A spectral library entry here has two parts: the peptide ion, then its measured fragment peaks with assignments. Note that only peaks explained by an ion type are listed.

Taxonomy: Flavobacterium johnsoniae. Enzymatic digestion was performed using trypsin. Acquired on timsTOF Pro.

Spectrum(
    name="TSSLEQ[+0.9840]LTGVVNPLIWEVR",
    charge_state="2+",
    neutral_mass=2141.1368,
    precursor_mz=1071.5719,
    peakList=[(274.186, 9, "y2"), (372.179, 19, "int(LEQ[+0.9840])"), (389.203, 11, "b4"), (403.233, 15, "y3"), (500.235, 10, "b5-H2O"), (589.311, 25, "y4"), (647.289, 13, "b6"), (760.370, 46, "b7"), (843.412, 26, "b8-H2O"), (861.421, 48, "b8"), (900.431, 18, "b9-H2O"), (912.534, 88, "y7"), (918.452, 24, "b9"), (999.511, 16, "b10-H2O"), (1017.524, 77, "b10"), (1026.581, 84, "y8"), (1125.642, 100, "y9"), (1281.723, 49, "y11"), (1382.780, 69, "y12")]
)
Assignment confidence: 0.98

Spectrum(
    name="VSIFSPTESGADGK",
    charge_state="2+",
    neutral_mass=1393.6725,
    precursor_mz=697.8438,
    peakList=[(300.192, 4, "b3"), (319.166, 8, "y3"), (348.193, 11, "int(SIF)"), (447.225, 17, "y5"), (466.205, 5, "y10-NH3²⁺"), (472.201, 4, "int(PTESG)"), (474.713, 4, "y10²⁺"), (516.276, 11, "b5-H2O"), (539.246, 7, "y11-H2O²⁺"), (663.294, 14, "y7"), (689.331, 5, "p-NH3²⁺"), (764.336, 16, "y8"), (861.394, 78, "y9"), (948.425, 100, "y10"), (1077.482, 7, "y11-H2O"), (1095.497, 64, "y11"), (1208.589, 17, "y12")]
)
Assignment confidence: 0.99